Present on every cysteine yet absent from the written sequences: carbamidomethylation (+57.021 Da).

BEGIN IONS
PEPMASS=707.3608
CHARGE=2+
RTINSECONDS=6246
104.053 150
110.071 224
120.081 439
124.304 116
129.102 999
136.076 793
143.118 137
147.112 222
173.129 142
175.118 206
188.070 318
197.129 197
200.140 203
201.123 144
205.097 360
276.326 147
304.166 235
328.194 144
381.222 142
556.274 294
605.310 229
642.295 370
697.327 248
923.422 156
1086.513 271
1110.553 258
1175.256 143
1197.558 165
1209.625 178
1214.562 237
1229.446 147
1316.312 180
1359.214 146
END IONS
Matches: {"AKQAGGEVLAYVW and a sodium ion in place of a proton (+21.982 Da), position not fixed by the fragments": "40%"}
Precursor neutral mass: 1412.707 Da
Matched peaks: 205.097: y1, 304.166: y2, 1086.513: y10, 1214.562: y11, 200.140: b2, 328.194: b3, 1110.553: b11, 1209.625: b12, 605.310: b12++, 1197.558: y11-NH3, 381.222: b4-H2O, 136.076: immonium Y

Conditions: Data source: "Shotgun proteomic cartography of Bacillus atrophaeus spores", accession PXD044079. The biological source of the sample is Bacillus atrophaeus ATCC 9372. Sample details: strain: ATCC 9372; material: spores; extract: SDS-PAGE single band, trypsin digest. Protease used: trypsin. The instrument used was Q Exactive HF.